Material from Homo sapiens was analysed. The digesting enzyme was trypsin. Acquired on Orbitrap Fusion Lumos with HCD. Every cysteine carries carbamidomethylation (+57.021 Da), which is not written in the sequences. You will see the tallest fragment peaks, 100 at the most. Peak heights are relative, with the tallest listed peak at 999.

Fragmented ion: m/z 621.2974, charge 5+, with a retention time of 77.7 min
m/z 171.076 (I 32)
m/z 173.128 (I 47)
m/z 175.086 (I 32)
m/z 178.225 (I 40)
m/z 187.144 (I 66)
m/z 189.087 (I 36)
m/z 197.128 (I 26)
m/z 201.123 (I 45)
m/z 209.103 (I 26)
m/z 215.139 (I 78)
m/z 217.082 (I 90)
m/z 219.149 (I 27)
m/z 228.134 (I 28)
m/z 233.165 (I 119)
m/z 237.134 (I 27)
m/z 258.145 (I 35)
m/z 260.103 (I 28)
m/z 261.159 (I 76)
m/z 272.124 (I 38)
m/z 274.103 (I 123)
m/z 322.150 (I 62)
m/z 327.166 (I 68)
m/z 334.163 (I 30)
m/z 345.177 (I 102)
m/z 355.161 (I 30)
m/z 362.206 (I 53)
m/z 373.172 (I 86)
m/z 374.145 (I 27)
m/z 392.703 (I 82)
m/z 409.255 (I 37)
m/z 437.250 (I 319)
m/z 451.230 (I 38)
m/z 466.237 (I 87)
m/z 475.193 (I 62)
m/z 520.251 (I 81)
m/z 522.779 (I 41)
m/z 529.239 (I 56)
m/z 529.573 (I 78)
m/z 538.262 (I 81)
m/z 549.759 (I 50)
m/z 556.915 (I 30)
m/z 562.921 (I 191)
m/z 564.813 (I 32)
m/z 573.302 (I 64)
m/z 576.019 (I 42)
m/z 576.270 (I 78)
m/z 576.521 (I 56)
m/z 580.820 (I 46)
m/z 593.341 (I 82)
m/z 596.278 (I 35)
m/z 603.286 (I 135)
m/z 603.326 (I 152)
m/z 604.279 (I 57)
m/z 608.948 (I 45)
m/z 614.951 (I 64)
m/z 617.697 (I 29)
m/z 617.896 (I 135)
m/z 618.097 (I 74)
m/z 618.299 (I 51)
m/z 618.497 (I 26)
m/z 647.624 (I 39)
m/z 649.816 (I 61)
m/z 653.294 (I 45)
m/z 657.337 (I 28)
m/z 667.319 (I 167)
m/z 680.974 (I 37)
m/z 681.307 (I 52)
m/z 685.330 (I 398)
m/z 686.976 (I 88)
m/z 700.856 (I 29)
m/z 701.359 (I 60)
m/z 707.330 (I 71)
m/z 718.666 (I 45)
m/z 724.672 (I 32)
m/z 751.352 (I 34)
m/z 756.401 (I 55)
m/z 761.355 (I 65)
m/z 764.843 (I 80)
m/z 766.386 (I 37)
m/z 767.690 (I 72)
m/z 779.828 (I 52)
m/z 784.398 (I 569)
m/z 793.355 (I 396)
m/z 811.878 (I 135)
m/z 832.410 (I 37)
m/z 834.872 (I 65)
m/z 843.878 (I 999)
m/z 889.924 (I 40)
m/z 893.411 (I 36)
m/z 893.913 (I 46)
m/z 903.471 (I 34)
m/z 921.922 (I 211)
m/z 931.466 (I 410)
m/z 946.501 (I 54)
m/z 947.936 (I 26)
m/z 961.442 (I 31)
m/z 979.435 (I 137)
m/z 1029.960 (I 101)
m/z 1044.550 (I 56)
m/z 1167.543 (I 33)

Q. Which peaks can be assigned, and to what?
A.
832.41,y7
549.76,y9 2+ +HE
649.82,y11 2+ +SL
707.33,y12 2+ +D
764.84,y13 2+ +N[Deamidated]
793.36,y14 2+ +G
529.24,y14 3+
843.88,y15 2+ +T
562.92,y15 3+
893.41,y16 2+ +V
921.92,y17 2+ +G
614.95,y17 3+
979.44,y18 2+ +D
653.29,y18 3+
1029.96,y19 2+ +T
686.98,y19 3+
724.67,y20 3+ +L
209.10,b2 +HA
451.23,b4 +EL
538.26,b5 +S
685.33,b6 +F
784.40,b7 +V
392.70,b7 2+
931.47,b8 +F
466.24,b8 2+
1044.55,b9 +L
522.78,b9 2+
573.30,b10 2+ +T
761.36,y14-CH4SO 2+
811.88,y15-CH4SO 2+
834.87,y15-H2O 2+
889.92,y17-CH4SO 2+
520.25,b5-H2O
667.32,b6-H2O
334.16,b6-H2O 2+
766.39,b7-H2O
893.91,b17-H2O 2+
657.34,a6
756.40,a7
903.47,a8
617.70,p-H2O 5+
617.90,p-NH3 5+
173.13,LS-CO internal
187.14,LT-CO internal
189.09,TD-CO internal
197.13,LT-H2O internal
201.12,LS internal
215.14,LT internal
217.08,TD internal
233.17,FL-CO internal
258.15,GVT internal
261.16,FL internal
272.12,DGV internal
274.10,TDG internal
362.21,FLT internal
373.17,TDGV internal
529.57,y14 3+ isotope
618.10,p-NH3 5+ isotope
618.30,p-NH3 5+ 2nd isotope
618.50,p-NH3 5+ 3rd isotope

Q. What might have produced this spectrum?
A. HAELSFVFLTDGVTGN[Deamidated]DSLHESAHSM[Oxidation]RK
P(correct): 0.95
Other candidates: none

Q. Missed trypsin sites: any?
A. After R27; 1 in total.

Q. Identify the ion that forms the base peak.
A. m/z 843.878 represents y15 2+, namely the last 15 residues (TGNDSLHESAHSMRK), charge 2+.

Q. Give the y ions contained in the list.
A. y7, y9, y11, y12, y13, y14, y15, y16, y17, y18, y19 and y20.